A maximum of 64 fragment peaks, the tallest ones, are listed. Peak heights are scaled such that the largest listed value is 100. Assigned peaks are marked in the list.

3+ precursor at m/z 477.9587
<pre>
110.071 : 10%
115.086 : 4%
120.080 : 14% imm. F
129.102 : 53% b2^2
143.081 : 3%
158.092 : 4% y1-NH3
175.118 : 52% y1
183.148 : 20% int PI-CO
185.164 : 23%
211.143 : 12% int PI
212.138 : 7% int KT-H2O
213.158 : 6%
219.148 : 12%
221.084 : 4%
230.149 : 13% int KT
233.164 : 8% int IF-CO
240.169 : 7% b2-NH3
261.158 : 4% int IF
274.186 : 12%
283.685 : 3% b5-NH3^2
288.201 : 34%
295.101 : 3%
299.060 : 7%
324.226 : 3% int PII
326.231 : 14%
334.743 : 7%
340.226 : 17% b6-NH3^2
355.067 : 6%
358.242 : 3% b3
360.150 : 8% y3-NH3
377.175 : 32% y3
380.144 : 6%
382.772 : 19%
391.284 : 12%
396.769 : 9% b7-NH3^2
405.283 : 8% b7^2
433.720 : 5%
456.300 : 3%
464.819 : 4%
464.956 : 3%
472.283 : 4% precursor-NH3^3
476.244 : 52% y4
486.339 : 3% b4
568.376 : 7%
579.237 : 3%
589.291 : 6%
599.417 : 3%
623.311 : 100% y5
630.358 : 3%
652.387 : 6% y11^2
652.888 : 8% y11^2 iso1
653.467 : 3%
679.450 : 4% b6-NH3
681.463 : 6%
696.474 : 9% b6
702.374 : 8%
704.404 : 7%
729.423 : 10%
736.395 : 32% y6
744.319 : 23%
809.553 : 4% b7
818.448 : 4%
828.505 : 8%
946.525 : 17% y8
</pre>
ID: KKTKPIIFVSDR (99%)
Modifications: none
Precursor mass error: -4.6 ppm
Bonds covered: 9 of 11
Organism: Homo sapiens
Residues whose order the peaks leave open: P5-I6, S10-D11

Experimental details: The sample derives from Homo sapiens. Enzyme used for proteolysis: trypsin. Which fragmentation method? HCD.